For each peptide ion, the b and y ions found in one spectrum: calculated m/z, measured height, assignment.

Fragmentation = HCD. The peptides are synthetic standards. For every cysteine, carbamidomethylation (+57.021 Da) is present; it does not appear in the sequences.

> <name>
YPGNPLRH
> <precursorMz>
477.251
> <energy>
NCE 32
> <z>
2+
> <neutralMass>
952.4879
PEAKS
156.077	320 = y1
261.123	90 = b2
261.661	50 = y4²⁺
312.178	60 = y2
318.145	60 = b3
318.682	60 = y5²⁺
347.193	30 = y6²⁺
395.720	999 = y7²⁺
425.262	40 = y3
432.188	60 = b4
522.315	699 = y4
636.358	250 = y5
693.379	839 = y6
790.432	320 = y7
798.426	40 = b7

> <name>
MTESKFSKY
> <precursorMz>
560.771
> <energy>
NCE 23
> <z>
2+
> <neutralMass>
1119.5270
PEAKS
182.081	350 = y1
233.095	629 = b2
310.176	110 = y2
362.138	100 = b3
397.208	110 = y3
444.727	220 = y7²⁺
449.170	80 = b4
470.234	999 = b8²⁺
495.251	609 = y8²⁺
544.277	230 = y4
577.265	110 = b5
672.372	110 = y5
724.333	120 = b6
759.404	430 = y6
811.365	160 = b7
888.446	989 = y7
939.460	300 = b8
989.494	659 = y8

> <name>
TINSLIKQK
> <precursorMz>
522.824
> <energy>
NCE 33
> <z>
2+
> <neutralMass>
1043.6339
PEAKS
147.113	100 = y1
215.139	460 = b2
275.171	160 = y2
329.182	100 = b3
358.737	40 = y6²⁺
403.266	430 = y3
415.758	230 = y7²⁺
416.214	50 = b4
472.300	110 = y8²⁺
516.350	260 = y4
529.298	30 = b5
629.434	150 = y5
716.466	280 = y6
830.509	999 = y7
898.536	20 = b8
943.594	20 = y8

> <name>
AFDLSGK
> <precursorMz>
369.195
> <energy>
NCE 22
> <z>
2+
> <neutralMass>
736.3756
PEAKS
147.113	20 = y1
204.134	60 = y2
219.113	180 = b2
291.166	150 = y3
333.676	90 = y6²⁺
334.140	60 = b3
404.250	160 = y4
519.277	999 = y5
666.346	200 = y6

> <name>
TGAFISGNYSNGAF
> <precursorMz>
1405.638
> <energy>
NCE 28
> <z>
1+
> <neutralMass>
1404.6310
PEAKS
230.114	510 = b3
377.182	825 = b4
490.266	337 = b5
495.220	304 = y5
577.298	239 = b6
658.283	369 = y6
748.362	348 = b8
911.426	999 = b9
916.380	478 = y9
998.458	271 = b10
1112.501	304 = b11
1169.522	348 = b12
1240.559	456 = b13

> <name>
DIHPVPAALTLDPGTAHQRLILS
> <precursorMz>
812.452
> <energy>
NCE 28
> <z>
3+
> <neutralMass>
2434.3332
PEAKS
110.071	163 = H immonium
219.134	46 = y2
229.118	70 = b2
366.177	697 = b3
401.216	23 = b8²⁺
433.764	23 = y7²⁺
457.758	23 = b9²⁺
508.282	70 = b10²⁺
562.298	163 = b5
596.844	999 = y11²⁺
654.357	70 = y12²⁺
710.899	23 = y13²⁺
729.462	46 = y6
801.425	116 = b8
866.521	70 = y7
914.509	116 = b9
937.528	325 = y18²⁺
987.063	23 = y19²⁺
1015.557	93 = b10
1035.589	465 = y20²⁺
1095.627	46 = y10
1128.641	23 = b11
1192.680	325 = y11
1243.668	256 = b12
1307.707	70 = y12

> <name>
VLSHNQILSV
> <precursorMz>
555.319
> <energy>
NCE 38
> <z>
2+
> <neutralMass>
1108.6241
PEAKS
118.086	310 = y1
205.118	759 = y2
213.160	140 = b2
300.192	40 = b3
340.180	110 = b6²⁺
437.251	100 = b4
551.294	270 = b5
679.352	999 = b6
792.436	410 = b7
905.520	30 = b8

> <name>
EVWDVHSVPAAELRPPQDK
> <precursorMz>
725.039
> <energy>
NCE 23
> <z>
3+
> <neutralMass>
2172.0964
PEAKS
147.113	50 = y1
229.118	190 = b2
262.140	50 = y2
415.198	40 = b3
427.248	200 = y7²⁺
530.225	220 = b4
584.304	200 = y5
611.333	310 = y11²⁺
629.293	200 = b5
660.867	130 = y12²⁺
704.383	370 = y13²⁺
717.357	40 = b13²⁺
766.352	140 = b6
772.913	999 = y14²⁺
795.407	190 = b14²⁺
822.447	230 = y15²⁺
853.384	60 = b7
879.960	200 = y16²⁺
952.452	100 = b8
956.489	60 = b17²⁺
973.000	280 = y17²⁺
1014.003	100 = b18²⁺
1053.569	50 = y9
1221.659	120 = y11

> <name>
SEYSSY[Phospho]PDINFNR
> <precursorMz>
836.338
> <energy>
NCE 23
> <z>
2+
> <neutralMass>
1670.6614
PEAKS
175.119	50 = y1
217.082	170 = b2
380.145	170 = b3
467.177	160 = b4
550.273	120 = y4
603.253	60 = y9²⁺
646.769	160 = y10²⁺
663.357	50 = y5
728.301	440 = y11²⁺
797.239	50 = b6
875.437	999 = y7
1118.467	180 = y8
1205.499	230 = y9
1292.531	240 = y10
1455.594	30 = y11